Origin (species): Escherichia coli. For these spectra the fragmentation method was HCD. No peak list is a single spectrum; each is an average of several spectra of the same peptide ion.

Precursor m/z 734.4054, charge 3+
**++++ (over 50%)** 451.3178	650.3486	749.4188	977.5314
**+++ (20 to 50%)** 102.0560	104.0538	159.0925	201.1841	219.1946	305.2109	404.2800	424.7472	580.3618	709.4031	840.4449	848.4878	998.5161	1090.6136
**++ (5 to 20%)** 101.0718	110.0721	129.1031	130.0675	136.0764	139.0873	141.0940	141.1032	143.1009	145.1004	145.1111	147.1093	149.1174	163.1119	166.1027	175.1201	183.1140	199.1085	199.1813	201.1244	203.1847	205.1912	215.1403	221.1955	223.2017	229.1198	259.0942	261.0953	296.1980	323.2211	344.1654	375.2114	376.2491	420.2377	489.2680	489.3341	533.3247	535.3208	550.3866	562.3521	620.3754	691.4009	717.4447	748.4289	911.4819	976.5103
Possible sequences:
1) [+304.2054]-VMDVVELISAMEEK[+304.2054] (confident)
Formula: C82[13C]14H165N21[15N]2O30S2; Monoisotopic mass: 2200.1945 Da; Backbone bonds with an ion: 13 of 13; Taxon: Escherichia coli
Fragment ions: 102.0560 [imm. E], 104.0538 [imm. M], 183.1140 [internal IS-H2O], 201.1244 [internal IS], 229.1198 [internal VE], 259.0942 [internal EE], 261.0953 [internal ME], 305.2109 [tag ion], 404.2800 [b1], 451.3178 [y1], 535.3208 [b2], 562.3521 [y2-H2O], 580.3618 [y2], 650.3486 [b3], 691.4009 [y3-H2O], 709.4031 [y3], 749.4188 [b4], 840.4449 [y4], 848.4878 [b5], 911.4819 [y5], 977.5314 [b6], 998.5161 [y6], 1090.6136 [b7]